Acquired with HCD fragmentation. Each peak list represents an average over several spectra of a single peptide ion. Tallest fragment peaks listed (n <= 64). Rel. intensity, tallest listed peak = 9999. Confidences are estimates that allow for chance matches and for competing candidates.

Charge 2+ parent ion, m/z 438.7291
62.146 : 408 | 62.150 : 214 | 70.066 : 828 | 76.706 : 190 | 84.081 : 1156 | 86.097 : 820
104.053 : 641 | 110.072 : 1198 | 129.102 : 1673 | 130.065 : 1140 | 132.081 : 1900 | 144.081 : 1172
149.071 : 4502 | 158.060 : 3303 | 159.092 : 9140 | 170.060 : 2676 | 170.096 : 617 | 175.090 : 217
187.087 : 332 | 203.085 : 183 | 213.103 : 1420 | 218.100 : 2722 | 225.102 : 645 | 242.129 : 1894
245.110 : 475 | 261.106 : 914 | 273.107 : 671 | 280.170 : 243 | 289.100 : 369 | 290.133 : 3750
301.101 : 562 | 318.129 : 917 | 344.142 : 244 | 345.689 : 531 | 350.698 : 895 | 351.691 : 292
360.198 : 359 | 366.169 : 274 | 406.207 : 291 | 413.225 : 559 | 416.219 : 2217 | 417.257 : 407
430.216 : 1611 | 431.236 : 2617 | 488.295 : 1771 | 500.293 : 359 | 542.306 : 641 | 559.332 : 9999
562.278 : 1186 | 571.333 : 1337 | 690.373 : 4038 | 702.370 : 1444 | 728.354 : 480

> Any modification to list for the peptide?
Nope.

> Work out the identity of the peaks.
559.332	y5
159.092	immonium W
690.373	y6
290.133	a2
488.295	y4
129.102	y1-H2O
430.216	parent-NH3++
84.081	immonium K-NH3
318.129	b2
104.053	immonium M
542.306	y5-NH3
413.225	internal-AANR
345.689	y6++
417.257	y3
280.170	y5++
175.090	internal-MA-CO
203.085	internal-MA

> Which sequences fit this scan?
WMAANRK
Posterior probability: 0.98